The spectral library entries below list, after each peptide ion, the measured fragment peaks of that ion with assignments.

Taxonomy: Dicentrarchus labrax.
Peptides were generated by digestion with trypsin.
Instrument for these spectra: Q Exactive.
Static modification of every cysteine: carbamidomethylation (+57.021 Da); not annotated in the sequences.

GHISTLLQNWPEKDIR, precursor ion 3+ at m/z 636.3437
288.203, int 100 (y2)
195.088, int 93 (b2)
757.419, int 75 (y6)
159.092, int 33 (imm. W)
178.061, int 28
167.093, int 24 (a2)
531.707, int 23
308.171, int 22 (b3)
1057.541, int 21 (y8)
175.119, int 20 (y1)
136.076, int 16
1185.602, int 15 (y9)
943.499, int 14 (y7)
597.227, int 14
689.289, int 14
147.113, int 13
591.325, int 13 (b6-H2O)
609.335, int 13 (b6)
653.769, int 12
284.160, int 11 (internal-IST-H2O)
150.066, int 10
307.144, int 10
133.043, int 9
1024.566, int 9
604.349, int 9
650.290, int 8
964.521, int 8 (b9)
850.478, int 8 (b8)
242.150, int 7 (internal-LQ)
271.176, int 7 (y2-NH3)
787.349, int 7
201.123, int 7 (internal-IS)
639.773, int 7
403.230, int 7 (y3)
199.181, int 6
470.225, int 6 (internal-PEKD)
531.325, int 6 (y4)
159.113, int 6
177.102, int 6
722.418, int 5 (b7)
717.433, int 5
395.203, int 5 (b4)
1298.690, int 5 (y10)
379.214, int 5 (y6^2)
1170.592, int 5
302.170, int 5 (internal-IST)
857.474, int 5
1627.693, int 5
940.592, int 4
244.165, int 4
848.466, int 4
859.501, int 4
583.231, int 4
872.494, int 4
290.117, int 4
314.171, int 4
420.227, int 4
626.435, int 4
387.259, int 4
172.071, int 4
273.135, int 4
632.278, int 4
996.567, int 3
1619.616, int 3
Conf.: 0.99

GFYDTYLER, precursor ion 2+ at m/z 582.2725
136.076, int 100 (imm. Y)
177.102, int 85 (a2)
120.081, int 66 (imm. F)
681.355, int 46 (y5)
796.382, int 43 (y6)
959.445, int 28 (y7)
580.308, int 20 (y4)
175.119, int 19 (y1)
205.097, int 15 (b2)
417.245, int 14 (y3)
279.097, int 10 (internal-YD)
778.372, int 9 (y6-H2O)
86.097, int 8 (imm. L/I)
304.161, int 7 (y2)
251.102, int 7 (internal-YD-CO)
380.144, int 5 (internal-YDT)
362.134, int 4 (internal-YDT-H2O)
91.055, int 4
233.092, int 4
941.437, int 4 (y7-H2O)
400.219, int 3 (y3-NH3)
119.049, int 3
173.128, int 3
283.144, int 3
237.123, int 3 (internal-TY-CO)
287.134, int 3 (y2-NH3)
217.082, int 2 (internal-DT)
265.118, int 2 (internal-TY)
84.045, int 2 (imm. E-H2O)
129.102, int 2
243.134, int 2 (internal-LE)
637.329, int 2
663.347, int 2 (y5-H2O)
323.138, int 2
207.113, int 2
215.138, int 2 (internal-LE-CO)
493.230, int 1 (internal-DTYL)
497.203, int 1
269.124, int 1
573.267, int 1 (p-H2O^2)
295.144, int 1
249.160, int 1
226.119, int 1
116.071, int 1
563.282, int 1 (y4-NH3)
389.690, int 1 (y6-H2O^2)
104.053, int 1
201.123, int 1
471.221, int 1 (y7-H2O^2)
368.160, int 1 (b3)
158.092, int 1 (y1-NH3)
Conf.: 0.99

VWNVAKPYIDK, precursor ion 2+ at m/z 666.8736
127.087, int 100
762.373, int 99
635.340, int 92 (y5)
359.028, int 89
360.199, int 87
240.134, int 77
258.160, int 65 (a2)
286.155, int 62 (b2)
400.198, int 58 (b3)
834.471, int 56 (y7)
975.486, int 49
475.226, int 46
129.102, int 45 (y1-H2O)
1047.583, int 45 (y9)
159.092, int 42 (imm. W)
147.113, int 42 (y1)
214.119, int 38
262.139, int 38 (y2)
258.145, int 38
186.124, int 33
187.087, int 31
861.441, int 29
120.081, int 28
301.130, int 27
675.341, int 26
130.086, int 26 (y1-NH3)
233.165, int 25
136.076, int 23 (imm. Y)
175.119, int 23
261.123, int 23
933.540, int 20 (y8)
763.435, int 20 (y6)
617.331, int 17 (y10^2)
132.081, int 16
130.065, int 15
101.071, int 14
489.234, int 14 (internal-PYID)
170.060, int 14
285.156, int 13 (internal-NVA)
284.103, int 13
110.072, int 13
374.207, int 13 (internal-PYI)
355.069, int 12
167.056, int 12
1074.553, int 12
588.311, int 12
958.464, int 12
294.148, int 12
733.354, int 12
499.266, int 12 (b4)
200.139, int 12
732.353, int 11
340.161, int 11
285.009, int 10
458.199, int 10
524.295, int 10 (y9^2)
1009.492, int 10
185.165, int 10
230.150, int 10
846.436, int 9
329.218, int 9
357.213, int 9 (y3-H2O)
99.092, int 9
323.135, int 9
Conf.: 0.90

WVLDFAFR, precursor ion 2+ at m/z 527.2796
258.160, int 100 (a2)
159.092, int 88 (imm. W)
86.097, int 73 (imm. L/I)
768.402, int 63 (y6)
241.133, int 57
120.081, int 48 (imm. F)
540.293, int 44 (y4)
655.319, int 31 (y5)
186.128, int 30
175.119, int 21 (y1)
170.060, int 20
286.155, int 19 (b2)
129.102, int 18
629.376, int 16
130.065, int 15
187.087, int 14
269.130, int 14
210.278, int 14
102.055, int 13
443.502, int 13
688.655, int 13
654.960, int 12
460.095, int 12
324.284, int 12
110.681, int 12
715.637, int 11
205.788, int 11
907.008, int 11
176.311, int 11
256.246, int 11
101.278, int 11
196.767, int 11
213.645, int 11
107.885, int 11
213.543, int 11
306.124, int 10
210.268, int 10
Conf.: 0.99

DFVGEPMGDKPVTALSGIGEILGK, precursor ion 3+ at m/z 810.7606
235.108, int 100 (a2)
263.103, int 76 (b2)
873.503, int 36 (y9)
1354.795, int 34 (y14)
616.367, int 29 (y6)
317.219, int 26 (y3)
204.134, int 25 (y2)
529.244, int 25 (internal-PMGDK)
786.471, int 24 (y8)
401.148, int 24 (internal-PMGD)
942.018, int 23 (y19^2)
362.170, int 18 (b3)
430.302, int 16 (y4)
286.140, int 14 (internal-VGE)
986.583, int 13 (y10)
419.191, int 13 (b4)
1010.541, int 11
187.072, int 10 (internal-GE)
725.364, int 10
221.129, int 9
548.235, int 9 (b5)
897.450, int 9
729.448, int 9 (y7)
1158.672, int 9 (y12)
1035.049, int 7 (y21^2)
520.239, int 7 (a5)
1057.623, int 7 (y11)
1083.514, int 7
332.160, int 6
229.100, int 6 (internal-PM)
272.172, int 6
201.106, int 6 (internal-PM-CO)
219.150, int 6 (internal-FV-CO)
249.124, int 6
300.155, int 6 (internal-IGE)
347.124, int 5
286.123, int 5 (internal-PMG)
482.300, int 5 (internal-PVTAL)
298.176, int 5 (internal-PVT)
826.415, int 5
1097.567, int 5
175.087, int 5
283.140, int 5
470.261, int 5
879.437, int 5
844.434, int 4
1453.734, int 4
449.167, int 4
197.128, int 4 (internal-PV)
472.187, int 4
247.144, int 4 (internal-FV)
302.098, int 4
446.193, int 4
199.181, int 4
357.176, int 4 (internal-GIGE)
319.129, int 4
855.492, int 4 (y9-H2O)
642.385, int 4
280.166, int 4 (internal-PVT-H2O)
244.093, int 4
304.165, int 4 (internal-FVG)
169.133, int 3 (internal-PV-CO)
1566.821, int 3
1267.673, int 3
Conf.: 0.99